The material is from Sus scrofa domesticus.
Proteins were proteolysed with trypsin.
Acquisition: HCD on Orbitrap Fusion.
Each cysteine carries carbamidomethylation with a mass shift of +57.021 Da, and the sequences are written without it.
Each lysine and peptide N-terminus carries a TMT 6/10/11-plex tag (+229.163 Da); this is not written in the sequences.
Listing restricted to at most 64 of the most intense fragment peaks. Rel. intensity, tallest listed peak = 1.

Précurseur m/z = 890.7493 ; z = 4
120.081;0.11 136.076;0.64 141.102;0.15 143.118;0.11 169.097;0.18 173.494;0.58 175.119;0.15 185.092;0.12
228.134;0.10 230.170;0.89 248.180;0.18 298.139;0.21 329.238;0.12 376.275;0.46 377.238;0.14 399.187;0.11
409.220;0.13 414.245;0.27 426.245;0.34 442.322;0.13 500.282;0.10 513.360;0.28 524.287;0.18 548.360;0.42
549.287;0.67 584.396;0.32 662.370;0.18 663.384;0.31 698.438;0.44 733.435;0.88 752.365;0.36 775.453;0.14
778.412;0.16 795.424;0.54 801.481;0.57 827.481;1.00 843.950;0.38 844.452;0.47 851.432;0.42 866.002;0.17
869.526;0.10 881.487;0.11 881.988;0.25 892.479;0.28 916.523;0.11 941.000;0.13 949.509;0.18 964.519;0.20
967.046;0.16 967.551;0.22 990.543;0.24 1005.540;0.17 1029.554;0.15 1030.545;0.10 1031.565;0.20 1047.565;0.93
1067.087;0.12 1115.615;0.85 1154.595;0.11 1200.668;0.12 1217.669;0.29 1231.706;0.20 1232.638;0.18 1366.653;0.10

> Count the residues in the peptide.
30 residues.

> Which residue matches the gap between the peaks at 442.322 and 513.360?
gap=71.038; residue=alanine (A); residue mass=71.037

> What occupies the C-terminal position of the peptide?
Arginine, i.e. R.

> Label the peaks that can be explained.
175.119 (y1) | 426.245 (y4) | 733.435 (y7) | 949.509 (y9) | 801.481 (y13^2) | 866.002 (y14^2) | 916.523 (y15^2) | 967.046 (y16^2) | 1031.565 (y17^2) | 1067.087 (y18^2) | 1115.615 (y19^2) | 1200.668 (y21^2) | 329.238 (b1) | 442.322 (b2) | 513.360 (b3) | 584.396 (b4) | 698.438 (b5) | 827.481 (b6) | 990.543 (b7) | 1047.565 (b8) | 1217.669 (b10) | 409.220 (y4-NH3) | 1029.554 (b8-H2O) | 1030.545 (b8-NH3) | 141.102 (internal PA-CO) | 169.097 (internal PA) | 228.134 (internal GIG) | 298.139 (internal PAE) | 399.187 (internal PAET) | 869.526 (internal PVKVSE) | 136.076 (imm. Y) | 230.170 (intact tag) | 967.551 (y16^2+i)

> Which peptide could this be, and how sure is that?
1. VLAANEYGIGLPAETTEPVKVSEPPLPPGR, probability 99%

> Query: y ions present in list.
y1, y4, y7, y9, y13, y14, y15, y16, y17, y18, y19 and y21.

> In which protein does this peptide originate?
Titin (A0A480SN35), residues 20047 to 20076; the same sequence is also encoded elsewhere (other genes: 19).